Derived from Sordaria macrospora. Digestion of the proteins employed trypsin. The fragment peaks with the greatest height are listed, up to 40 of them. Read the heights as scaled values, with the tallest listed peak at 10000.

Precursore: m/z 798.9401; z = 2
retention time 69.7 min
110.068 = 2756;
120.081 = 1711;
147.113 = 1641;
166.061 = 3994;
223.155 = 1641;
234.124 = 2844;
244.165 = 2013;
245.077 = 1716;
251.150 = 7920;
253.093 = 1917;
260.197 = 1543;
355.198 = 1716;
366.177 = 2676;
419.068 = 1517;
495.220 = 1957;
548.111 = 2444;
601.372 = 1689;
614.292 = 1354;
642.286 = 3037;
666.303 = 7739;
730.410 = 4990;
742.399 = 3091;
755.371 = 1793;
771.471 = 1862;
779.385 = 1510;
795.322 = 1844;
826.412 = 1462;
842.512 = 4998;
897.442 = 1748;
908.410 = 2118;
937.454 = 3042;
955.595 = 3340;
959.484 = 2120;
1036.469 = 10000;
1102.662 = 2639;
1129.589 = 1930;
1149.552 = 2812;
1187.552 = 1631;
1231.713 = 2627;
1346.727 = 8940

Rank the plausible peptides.
IHDEFIAAVQNVLK - 99%

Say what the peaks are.
m/z 120.081: imm(F)
m/z 147.113: y1+
m/z 223.155: a2+
m/z 245.077: int DE
m/z 251.150: b2+
m/z 253.093: int HD
m/z 260.197: y2+
m/z 366.177: b3+
m/z 495.220: b4+
m/z 601.372: y5+
m/z 614.292: a5+
m/z 642.286: b5+
m/z 742.399: y13++
m/z 755.371: b6+
m/z 771.471: y7+
m/z 826.412: b7+
m/z 842.512: y8+
m/z 897.442: b8+
m/z 955.595: y9+
m/z 1102.662: y10+
m/z 1231.713: y11+
m/z 1346.727: y12+

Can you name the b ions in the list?
b2, b3, b4, b5, b6, b7 and b8.

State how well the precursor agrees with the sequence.
Error in ppm: -0.9 (calculated m/z 798.9408).